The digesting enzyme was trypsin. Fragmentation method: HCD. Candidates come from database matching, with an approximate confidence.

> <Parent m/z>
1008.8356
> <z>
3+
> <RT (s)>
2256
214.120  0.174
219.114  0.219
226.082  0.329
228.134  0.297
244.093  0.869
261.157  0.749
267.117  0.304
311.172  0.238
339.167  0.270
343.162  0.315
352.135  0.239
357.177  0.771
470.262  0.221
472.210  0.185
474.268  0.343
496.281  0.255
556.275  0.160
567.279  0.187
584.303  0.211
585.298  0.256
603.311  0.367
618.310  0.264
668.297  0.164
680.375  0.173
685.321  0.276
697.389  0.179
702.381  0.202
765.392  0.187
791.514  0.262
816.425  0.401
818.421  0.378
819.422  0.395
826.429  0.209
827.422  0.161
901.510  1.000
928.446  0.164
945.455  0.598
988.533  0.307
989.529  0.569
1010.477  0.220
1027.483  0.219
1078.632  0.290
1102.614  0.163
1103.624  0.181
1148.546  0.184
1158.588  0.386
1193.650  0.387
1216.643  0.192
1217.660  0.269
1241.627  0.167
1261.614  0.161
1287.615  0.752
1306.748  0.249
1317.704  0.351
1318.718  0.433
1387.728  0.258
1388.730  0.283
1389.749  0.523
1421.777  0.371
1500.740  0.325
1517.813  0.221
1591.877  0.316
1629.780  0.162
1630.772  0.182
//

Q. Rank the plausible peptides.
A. ENIINLENLENVENVENVENVENVNK
Conf.: high, 99%
Other possibilities: none close

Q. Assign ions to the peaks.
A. 214.120 -> NV internal; 226.082 -> b2-H2O; 228.134 -> NI internal; 244.093 -> b2; 261.157 -> y2; 339.167 -> b3-H2O; 343.162 -> ENV internal; 357.177 -> b3; 470.262 -> b4; 474.268 -> y4; 567.279 -> b5-NH3; 584.303 -> b5; 585.298 -> y5-H2O; 603.311 -> y5; 697.389 -> b6; 702.381 -> y6; 816.425 -> y7; 826.429 -> b7; 928.446 -> y8-NH3; 945.455 -> y8; 1158.588 -> y10; 1287.615 -> y11; 1500.740 -> y13; 1629.780 -> y14; 1630.772 -> y14 isotope
Probable second peptide in the scan: SEPLGLDLDTGEPIIAHLK, charge 2, m/z 1009.55; its peaks: 791.514 -> y7; 1078.632 -> y10; 1193.650 -> y11; 1306.748 -> y12; 1591.877 -> y15